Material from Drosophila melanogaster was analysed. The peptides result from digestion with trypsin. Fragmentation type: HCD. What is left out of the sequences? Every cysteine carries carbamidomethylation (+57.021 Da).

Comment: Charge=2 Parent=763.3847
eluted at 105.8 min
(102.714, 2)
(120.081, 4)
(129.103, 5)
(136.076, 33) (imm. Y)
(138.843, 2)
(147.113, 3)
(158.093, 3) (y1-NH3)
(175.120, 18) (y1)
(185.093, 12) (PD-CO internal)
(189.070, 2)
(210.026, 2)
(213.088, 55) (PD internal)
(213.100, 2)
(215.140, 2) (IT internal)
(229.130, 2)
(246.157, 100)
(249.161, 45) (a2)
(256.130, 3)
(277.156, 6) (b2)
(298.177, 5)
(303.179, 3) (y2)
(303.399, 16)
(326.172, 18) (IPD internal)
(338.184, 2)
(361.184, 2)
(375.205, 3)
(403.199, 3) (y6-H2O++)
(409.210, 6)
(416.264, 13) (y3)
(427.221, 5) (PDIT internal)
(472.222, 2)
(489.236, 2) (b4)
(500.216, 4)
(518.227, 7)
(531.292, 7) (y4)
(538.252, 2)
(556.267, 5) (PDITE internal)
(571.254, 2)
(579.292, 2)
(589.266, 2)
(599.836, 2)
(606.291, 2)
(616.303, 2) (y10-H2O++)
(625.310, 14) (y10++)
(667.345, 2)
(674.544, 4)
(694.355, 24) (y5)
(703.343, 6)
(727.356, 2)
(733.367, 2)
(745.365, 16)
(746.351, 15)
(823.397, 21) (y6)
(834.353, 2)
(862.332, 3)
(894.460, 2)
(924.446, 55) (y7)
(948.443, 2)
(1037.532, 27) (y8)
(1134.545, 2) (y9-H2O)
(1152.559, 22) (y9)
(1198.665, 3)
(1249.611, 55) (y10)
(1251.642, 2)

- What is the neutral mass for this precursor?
  A neutral mass of 1524.755 Da follows from (m/z − 1.00728) × 2.

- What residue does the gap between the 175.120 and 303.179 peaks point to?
  A gap of 128.059 fits glutamine (Q), residue mass 128.059.

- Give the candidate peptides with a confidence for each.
  YIPDITEYDIQR
Chance of being right: 99%

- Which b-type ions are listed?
  b2 and b4.

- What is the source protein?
  L-2-hydroxyglutarate dehydrogenase, mitochondrial (L2HGDH, Q9VJ28), residues 376 to 387.

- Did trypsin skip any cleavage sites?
  Zero missed sites.

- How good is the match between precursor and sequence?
  The calculated value is m/z 763.3803, and the resulting error is +5.8 ppm.